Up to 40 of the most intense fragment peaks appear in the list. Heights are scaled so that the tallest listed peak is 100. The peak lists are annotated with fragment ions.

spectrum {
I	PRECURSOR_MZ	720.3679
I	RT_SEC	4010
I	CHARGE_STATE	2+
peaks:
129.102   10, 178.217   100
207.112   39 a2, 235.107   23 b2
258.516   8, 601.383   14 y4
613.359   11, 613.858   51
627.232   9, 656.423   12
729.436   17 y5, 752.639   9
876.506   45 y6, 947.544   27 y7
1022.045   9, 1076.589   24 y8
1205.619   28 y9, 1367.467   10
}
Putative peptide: SFEEAFQK[+114.0429]ALR (0.99)
Molecular formula: C64H98N18O20 | Matched intensity: 49% | Cleavages seen: 6 of 10 | Residues whose order the peaks leave open: S1-F2, K8-R11

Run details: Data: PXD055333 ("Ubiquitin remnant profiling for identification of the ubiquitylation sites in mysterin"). Organism(s): Homo sapiens. Sample conditions: strain: HEK293T; material: cells; genotype: mysterin RING finger and ATPase mutant (H4014N/K2426A/K2775A) overexpression; extract: K-ε-GG ubiquitin remnant peptide enrichment. Protease: trypsin. Run on Orbitrap Fusion Lumos, fragmented with HCD.